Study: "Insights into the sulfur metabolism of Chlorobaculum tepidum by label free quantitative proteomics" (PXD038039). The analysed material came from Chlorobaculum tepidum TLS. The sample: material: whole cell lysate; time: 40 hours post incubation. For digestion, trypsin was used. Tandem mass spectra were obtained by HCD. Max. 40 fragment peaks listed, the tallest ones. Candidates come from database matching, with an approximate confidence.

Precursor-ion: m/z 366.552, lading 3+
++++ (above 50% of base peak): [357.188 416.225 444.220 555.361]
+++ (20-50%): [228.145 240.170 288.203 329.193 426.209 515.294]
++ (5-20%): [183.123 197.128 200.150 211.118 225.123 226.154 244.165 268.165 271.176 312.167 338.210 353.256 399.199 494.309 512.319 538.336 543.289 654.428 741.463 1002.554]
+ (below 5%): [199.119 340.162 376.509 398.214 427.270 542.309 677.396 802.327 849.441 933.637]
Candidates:
1. RAESVAT(-h2o)LLR	0.85
2. another sequence or form	0.15
Modified residues: dehydration on T7 | Chemical formula: C47H84N16O14 | Calculated mass: 1096.6353 Da | Matched intensity: 78% | Bond coverage: 5 of 9 | Protein match: OmpA family protein (CT1353, Q8KCR0) | Measured neutral mass: 1096.634 Da | Order not fixed by the main ion series: R1-A2, A6-L8, L9-R10
Fragment assignments: 555.361 y5, 444.220 b4, 416.225 a4, 357.188 b3, 426.209 b4-H2O, 228.145 b2, 329.193 a3, 515.294 a5, 288.203 y2, 268.165 int AT(-h2o)L, 197.128 int T(-h2o)L, 271.176 y2-NH3, 538.336 y5-NH3, 543.289 b5, 211.118 b2-NH3, 200.150 a2, 654.428 y6, 741.463 y7, 340.162 b3-NH3